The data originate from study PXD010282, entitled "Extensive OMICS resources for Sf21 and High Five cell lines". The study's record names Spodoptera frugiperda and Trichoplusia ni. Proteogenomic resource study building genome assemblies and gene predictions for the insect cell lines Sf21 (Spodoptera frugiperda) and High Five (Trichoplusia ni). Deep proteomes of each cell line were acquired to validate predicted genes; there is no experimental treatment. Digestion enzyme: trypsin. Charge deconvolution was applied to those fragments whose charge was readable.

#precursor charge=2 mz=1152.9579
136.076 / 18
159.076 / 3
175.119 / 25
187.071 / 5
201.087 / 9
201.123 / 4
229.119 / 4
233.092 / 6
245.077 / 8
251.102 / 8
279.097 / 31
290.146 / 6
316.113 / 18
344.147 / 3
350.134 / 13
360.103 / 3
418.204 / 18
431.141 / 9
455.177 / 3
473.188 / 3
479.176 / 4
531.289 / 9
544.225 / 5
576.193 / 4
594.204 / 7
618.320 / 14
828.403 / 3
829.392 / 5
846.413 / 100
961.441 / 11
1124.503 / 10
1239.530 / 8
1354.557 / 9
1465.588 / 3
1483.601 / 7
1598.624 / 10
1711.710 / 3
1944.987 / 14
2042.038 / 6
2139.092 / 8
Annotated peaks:
175.119	y1+
290.146	y2+
418.204	y3+
531.289	y4+
618.320	y5+
846.413	y7+
961.441	y8+
1124.503	y9+
1239.530	y10+
1354.557	y11+
1483.601	y12+
1598.624	y13+
1711.710	y14+
279.097	b2+
350.134	b3+
479.176	b4+
594.204	b5+
828.403	y7-H2O+
829.392	y7-NH3+
1465.588	y12-H2O+
576.193	b5-H2O+
251.102	a2+
159.076	int(DA-CO)
187.071	int(DA)
201.087	int(AE)
201.123	int(SI)
229.119	int(DL)
245.077	int(ED)
316.113	int(DAE)
344.147	int(DLD)
360.103	int(DED)
431.141	int(DAED)
473.188	int(EDLD)
136.076	imm(Y)
Suggested sequence: YDAEDLDEDDYDPMSIQDR
ID confidence: 99%
Elemental formula: C95H137N23O42S | Precursor mass error: +0.0 ppm | Bond coverage: 16 of 18 | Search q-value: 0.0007 | Species: Spodoptera frugiperda | Residues whose order the peaks leave open: Y1-D2, P13-M14